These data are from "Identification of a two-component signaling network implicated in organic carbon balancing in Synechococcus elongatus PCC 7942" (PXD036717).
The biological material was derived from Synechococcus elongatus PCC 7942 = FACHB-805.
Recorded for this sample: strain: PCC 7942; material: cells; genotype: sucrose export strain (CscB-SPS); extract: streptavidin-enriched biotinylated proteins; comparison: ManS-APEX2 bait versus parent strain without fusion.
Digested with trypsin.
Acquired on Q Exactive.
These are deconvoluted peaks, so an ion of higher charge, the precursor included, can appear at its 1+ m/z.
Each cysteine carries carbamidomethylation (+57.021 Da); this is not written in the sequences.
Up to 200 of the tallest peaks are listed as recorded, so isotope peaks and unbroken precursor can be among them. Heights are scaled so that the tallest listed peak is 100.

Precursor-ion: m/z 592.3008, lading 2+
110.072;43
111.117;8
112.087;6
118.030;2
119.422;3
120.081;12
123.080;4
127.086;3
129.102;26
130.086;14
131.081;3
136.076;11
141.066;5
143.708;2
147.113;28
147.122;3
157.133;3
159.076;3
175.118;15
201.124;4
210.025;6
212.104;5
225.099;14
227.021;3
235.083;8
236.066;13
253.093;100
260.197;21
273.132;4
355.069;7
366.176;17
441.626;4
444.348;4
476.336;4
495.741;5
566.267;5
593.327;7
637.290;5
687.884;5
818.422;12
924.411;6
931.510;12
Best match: DHLEAASAELK
Reliability: 99%
Theoretical neutral mass: 1182.5881 Da | Mass error: -0.9 ppm | Explained intensity: 68% | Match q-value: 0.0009 | Species: Synechococcus elongatus | Measured neutral mass: 1182.587 Da
Annotation: y1 at 147.113 | y2 at 260.197 | y8 at 818.422 | y9 at 931.510 | b2 at 253.093 | b3 at 366.176 | b6 at 637.290 | b9 at 924.411 | y1-H2O at 129.102 | y1-NH3 at 130.086 | b2-H2O at 235.083 | a2 at 225.099 | int(AS-CO) at 131.081 | int(AS-H2O) at 141.066 | int(AS) at 159.076 | imm(H) at 110.072